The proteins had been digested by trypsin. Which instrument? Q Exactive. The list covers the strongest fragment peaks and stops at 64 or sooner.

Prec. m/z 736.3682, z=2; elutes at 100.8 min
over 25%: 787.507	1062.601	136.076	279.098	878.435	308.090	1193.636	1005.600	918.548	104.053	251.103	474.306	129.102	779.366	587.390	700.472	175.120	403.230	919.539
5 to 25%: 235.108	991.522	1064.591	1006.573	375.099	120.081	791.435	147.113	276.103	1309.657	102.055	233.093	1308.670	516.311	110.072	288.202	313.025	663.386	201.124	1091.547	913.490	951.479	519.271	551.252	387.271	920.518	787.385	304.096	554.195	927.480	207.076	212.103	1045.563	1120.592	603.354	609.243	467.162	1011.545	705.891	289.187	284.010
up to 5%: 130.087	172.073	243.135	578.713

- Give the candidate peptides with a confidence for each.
  YDMGSMSLLSVIR
Chance of being right: 99%

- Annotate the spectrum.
  175.120 (y1); 288.202 (y2); 387.271 (y3); 474.306 (y4); 587.390 (y5); 700.472 (y6); 787.507 (y7); 918.548 (y8); 1062.601 (y10); 1193.636 (y11); 1308.670 (y12); 279.098 (b2); 467.162 (b4); 554.195 (b5); 1045.563 (y10-NH3); 251.103 (a2); 201.124 (internal-SL); 276.103 (internal-MGS); 304.096 (internal-DMG); 104.053 (Imm-M); 136.076 (Imm-Y)

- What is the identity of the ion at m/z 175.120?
  Ion y1 is the peak at m/z 175.120: the last residue (R), charge 1+.